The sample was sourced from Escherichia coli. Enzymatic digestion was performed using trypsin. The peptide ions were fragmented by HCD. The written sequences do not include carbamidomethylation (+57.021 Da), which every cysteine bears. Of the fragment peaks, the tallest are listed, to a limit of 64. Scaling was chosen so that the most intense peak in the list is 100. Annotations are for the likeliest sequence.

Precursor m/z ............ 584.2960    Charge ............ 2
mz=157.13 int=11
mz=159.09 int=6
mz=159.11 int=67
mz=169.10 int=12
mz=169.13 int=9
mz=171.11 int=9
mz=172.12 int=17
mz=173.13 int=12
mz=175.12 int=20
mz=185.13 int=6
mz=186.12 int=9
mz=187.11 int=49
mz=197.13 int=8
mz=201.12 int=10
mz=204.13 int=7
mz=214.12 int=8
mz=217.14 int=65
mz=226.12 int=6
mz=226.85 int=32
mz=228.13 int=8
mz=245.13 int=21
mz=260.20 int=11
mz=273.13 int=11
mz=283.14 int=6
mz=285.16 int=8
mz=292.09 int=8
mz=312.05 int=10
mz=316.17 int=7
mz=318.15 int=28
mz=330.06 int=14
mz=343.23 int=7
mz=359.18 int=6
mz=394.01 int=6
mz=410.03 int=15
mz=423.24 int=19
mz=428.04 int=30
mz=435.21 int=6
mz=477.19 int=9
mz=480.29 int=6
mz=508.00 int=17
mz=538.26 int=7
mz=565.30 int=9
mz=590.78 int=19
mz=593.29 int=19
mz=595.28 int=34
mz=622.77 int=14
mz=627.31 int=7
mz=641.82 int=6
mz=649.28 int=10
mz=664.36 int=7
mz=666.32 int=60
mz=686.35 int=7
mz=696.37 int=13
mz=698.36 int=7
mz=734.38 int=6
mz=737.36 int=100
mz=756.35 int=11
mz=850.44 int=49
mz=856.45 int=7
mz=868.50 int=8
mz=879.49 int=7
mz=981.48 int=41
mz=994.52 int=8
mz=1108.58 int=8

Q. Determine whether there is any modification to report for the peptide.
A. No, nothing to report.

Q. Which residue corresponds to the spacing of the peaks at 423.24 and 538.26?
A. Peak-to-peak difference 115.02; matches aspartate (D), residue mass 115.03.

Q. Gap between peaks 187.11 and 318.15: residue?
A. The interval measures 131.04 and matches methionine (M), residue mass 131.04.

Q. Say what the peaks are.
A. [(175.12, "y(1)"), (423.24, "y(3)"), (538.26, "y(4)"), (595.28, "y(5)"), (666.32, "y(6)"), (737.36, "y(7)"), (850.44, "y(8)"), (981.48, "y(9)"), (187.11, "b(2)"), (318.15, "b(3)"), (169.10, "b(2)-18"), (159.11, "a(2)"), (157.13, "internal-LA-28"), (185.13, "internal-LA"), (217.14, "internal-ML-28"), (245.13, "internal-ML"), (316.17, "internal-MLA")]

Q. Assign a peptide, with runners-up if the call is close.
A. SVMLAAGDTFR (99%)

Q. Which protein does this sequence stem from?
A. Signal recognition particle receptor FtsY (ftsY, P10121), residues 323 to 333.

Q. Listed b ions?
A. b2 and b3.